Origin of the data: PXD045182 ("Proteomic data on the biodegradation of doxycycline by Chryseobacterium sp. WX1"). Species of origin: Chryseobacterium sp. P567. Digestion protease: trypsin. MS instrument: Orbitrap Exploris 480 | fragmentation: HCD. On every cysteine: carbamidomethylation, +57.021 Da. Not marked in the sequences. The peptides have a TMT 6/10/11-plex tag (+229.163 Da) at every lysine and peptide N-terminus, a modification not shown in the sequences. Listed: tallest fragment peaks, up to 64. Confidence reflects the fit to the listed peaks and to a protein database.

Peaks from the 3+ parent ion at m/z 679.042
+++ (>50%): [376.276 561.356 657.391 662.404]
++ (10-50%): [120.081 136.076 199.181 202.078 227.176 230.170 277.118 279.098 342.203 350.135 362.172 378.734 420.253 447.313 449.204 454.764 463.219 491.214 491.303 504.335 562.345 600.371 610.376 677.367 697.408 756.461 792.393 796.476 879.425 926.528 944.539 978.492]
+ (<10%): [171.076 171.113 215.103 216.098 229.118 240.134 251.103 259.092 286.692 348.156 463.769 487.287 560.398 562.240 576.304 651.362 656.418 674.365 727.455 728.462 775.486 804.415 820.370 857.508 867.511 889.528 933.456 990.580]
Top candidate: AWIGVTSIVSDDADK
Match confidence: 99%
PTMs: only the fixed ones; Theoretical neutral mass: 2034.1039 Da; Cleavages seen: 13 of 14; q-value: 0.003; Cleavage: one end was not made by the enzyme; Order not fixed by the main ion series: A1-W2
Assigned peaks: 376.28 = y1; 491.30 = y2; 562.35 = y3; 677.37 = y4; 792.39 = y5; 879.43 = y6; 978.49 = y7; 487.29 = b2; 600.37 = b3; 657.39 = b4; 756.46 = b5; 857.51 = b6; 944.54 = b7; 926.53 = b7-H2O; 728.46 = a5; 230.17 = cleaved tag